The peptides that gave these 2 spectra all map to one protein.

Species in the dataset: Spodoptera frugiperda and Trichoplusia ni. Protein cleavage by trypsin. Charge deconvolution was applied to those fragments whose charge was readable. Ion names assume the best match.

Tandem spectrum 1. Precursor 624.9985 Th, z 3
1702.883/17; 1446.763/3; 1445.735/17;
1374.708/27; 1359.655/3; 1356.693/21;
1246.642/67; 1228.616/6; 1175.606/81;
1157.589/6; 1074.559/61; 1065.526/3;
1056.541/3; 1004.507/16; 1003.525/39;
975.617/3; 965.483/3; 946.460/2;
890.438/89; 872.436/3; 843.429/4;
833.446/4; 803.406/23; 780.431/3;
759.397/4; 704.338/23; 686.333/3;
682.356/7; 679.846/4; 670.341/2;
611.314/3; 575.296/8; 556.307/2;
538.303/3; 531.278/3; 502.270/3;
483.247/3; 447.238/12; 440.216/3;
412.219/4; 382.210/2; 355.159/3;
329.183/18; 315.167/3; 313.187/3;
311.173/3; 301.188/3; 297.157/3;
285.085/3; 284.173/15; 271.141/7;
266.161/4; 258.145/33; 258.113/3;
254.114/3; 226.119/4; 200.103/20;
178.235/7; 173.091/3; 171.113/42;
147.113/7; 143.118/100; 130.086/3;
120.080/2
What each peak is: 147.113 y1, 284.173 y2, 447.238 y3, 575.296 y4, 704.338 y5, 803.406 y6, 890.438 y7, 1003.525 y8, 502.270 y8²⁺, 1074.559 y9, 1175.606 y10, 1246.642 y11, 1374.708 y12, 1445.735 y13, 1702.883 y16, 171.113 b2, 258.145 b3, 315.167 b4, 130.086 y1-NH3, 266.161 y2-H2O, 686.333 y5-H2O, 872.436 y7-H2O, 1056.541 y9-H2O, 1157.589 y10-H2O, 1228.616 y11-H2O, 1356.693 y12-H2O, 843.429 y16-NH3²⁺, 297.157 b4-H2O, 143.118 a2, 173.091 internal-AT, 200.103 internal-AQ, 271.141 internal-AQA, 313.187 internal-LAQ, 329.183 internal-SGLA
Proposed sequence: AVSGLAQATALSVEQYHK
Est. probability: 0.99

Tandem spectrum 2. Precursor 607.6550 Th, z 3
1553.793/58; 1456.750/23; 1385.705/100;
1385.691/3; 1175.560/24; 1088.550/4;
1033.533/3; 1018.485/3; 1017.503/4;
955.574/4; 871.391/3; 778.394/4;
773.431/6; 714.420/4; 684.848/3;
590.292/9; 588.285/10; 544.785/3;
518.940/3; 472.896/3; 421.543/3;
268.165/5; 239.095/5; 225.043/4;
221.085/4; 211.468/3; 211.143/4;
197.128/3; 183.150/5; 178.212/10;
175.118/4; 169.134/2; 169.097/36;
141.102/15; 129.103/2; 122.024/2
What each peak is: 175.118 y1, 773.431 y7, 1017.503 y9, 1088.550 y10, 1175.560 y11, 588.285 y11²⁺, 1385.705 y13, 1456.750 y14, 1553.793 y15, 169.097 b2, 268.165 b3, 684.848 y13-NH3²⁺, 141.102 a2, 169.134 internal-PV-CO, 183.150 internal-PI-CO, 197.128 internal-PV, 211.143 internal-PI
Proposed sequence: APVPAPISAEDGDKLQGR
Est. probability: 0.99

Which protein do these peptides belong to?
Protein FAM114A2 (LOC113506397, A0A7E5WXM5, Trichoplusia ni).

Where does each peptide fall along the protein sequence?
APVPAPISAEDGDKLQGR (219-236), AVSGLAQATALSVEQYHK (466-483).

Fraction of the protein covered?
The coverage comes to 36 of 570 residues, or 6%.